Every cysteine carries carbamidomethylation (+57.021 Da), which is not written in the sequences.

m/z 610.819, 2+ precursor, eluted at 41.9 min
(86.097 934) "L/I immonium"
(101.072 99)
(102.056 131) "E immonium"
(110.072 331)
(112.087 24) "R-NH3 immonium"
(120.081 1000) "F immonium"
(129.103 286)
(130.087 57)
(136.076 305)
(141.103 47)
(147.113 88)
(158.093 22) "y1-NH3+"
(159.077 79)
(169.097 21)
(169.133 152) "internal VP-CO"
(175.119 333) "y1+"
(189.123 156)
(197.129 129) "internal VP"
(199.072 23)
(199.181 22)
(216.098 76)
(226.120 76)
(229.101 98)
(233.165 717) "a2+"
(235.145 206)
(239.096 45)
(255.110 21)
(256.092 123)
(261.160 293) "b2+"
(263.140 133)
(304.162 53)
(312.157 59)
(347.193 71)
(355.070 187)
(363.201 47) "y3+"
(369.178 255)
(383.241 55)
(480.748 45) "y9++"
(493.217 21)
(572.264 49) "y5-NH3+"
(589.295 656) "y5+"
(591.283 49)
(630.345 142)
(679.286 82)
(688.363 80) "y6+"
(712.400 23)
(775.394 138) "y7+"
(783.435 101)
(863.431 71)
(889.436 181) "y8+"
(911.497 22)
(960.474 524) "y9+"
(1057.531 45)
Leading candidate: FLANSVPETSR, probability 0.99
Modified residues: none
Formula: C53H85N15O18
Theoretical neutral mass: 1219.6197 Da
Share of listed intensity explained: 61%
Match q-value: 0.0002
Measured neutral mass: 1219.623 Da
Order not shown by the fragments: F1-L2, P7-E8, T9-S10

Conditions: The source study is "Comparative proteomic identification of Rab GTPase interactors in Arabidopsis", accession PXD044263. Derived from Arabidopsis thaliana. The sample: strain: Col-0; material: roots; treatment: naphthyl acetic acid; dose: 5 µM; time: 3 days after treatment (17 days growth); medium: 0.3x Murashige and Skoog, 1% sucrose, liquid; extract: anti-GFP co-immunoprecipitation of crosslinked microsomes. Protein digestion was performed with trypsin. The measurements were made on Q Exactive.